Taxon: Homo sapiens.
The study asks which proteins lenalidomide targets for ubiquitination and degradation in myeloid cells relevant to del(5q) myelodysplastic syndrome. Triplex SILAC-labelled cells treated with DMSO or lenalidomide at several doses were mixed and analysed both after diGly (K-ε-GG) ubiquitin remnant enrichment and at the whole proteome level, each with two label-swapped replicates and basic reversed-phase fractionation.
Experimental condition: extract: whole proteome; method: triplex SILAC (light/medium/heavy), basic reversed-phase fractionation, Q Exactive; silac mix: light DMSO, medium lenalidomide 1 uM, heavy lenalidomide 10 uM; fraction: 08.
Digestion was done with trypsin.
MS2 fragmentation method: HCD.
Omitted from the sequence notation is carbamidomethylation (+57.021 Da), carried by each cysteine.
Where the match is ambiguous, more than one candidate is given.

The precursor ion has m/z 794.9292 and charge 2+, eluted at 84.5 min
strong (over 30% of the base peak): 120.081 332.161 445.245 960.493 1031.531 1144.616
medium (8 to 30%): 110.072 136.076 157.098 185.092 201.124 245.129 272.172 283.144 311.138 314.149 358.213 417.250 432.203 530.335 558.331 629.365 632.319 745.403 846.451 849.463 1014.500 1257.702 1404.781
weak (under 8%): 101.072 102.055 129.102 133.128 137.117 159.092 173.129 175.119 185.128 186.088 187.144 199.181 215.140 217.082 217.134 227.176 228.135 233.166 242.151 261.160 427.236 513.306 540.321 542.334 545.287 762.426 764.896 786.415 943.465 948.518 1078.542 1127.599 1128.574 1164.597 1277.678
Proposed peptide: SPFLLANTLSLCPR, probability 99%
Mods: only the fixed ones | Intensity explained: 83% | Taxon: Homo sapiens
Ion assignments:
- 120.08: imm F
- 157.10: a2
- 173.13: internal LS-CO
- 175.12: y1
- 185.09: b2
- 185.13: internal LA
- 186.09: internal AN
- 187.14: internal TL-CO
- 199.18: internal LL-CO
- 201.12: internal LS
- 215.14: internal TL
- 217.13: internal PF-CO
- 227.18: internal LL
- 233.17: internal FL-CO
- 245.13: internal PF
- 261.16: internal FL
- 272.17: y2
- 314.15: b3-H2O
- 332.16: b3
- 358.21: internal PFL
- 417.25: a4
- 427.24: b4-H2O
- 432.20: y3
- 445.25: b4
- 530.34: a5
- 540.32: b5-H2O
- 542.33: internal PFLLA
- 545.29: y4
- 558.33: b5
- 629.37: b6
- 632.32: y5
- 745.40: y6
- 786.42: precursor-NH3++
- 846.45: y7
- 943.47: y8-NH3
- 960.49: y8
- 1014.50: y9-NH3
- 1031.53: y9
- 1127.60: y10-NH3
- 1144.62: y10
- 1257.70: y11
- 1404.78: y12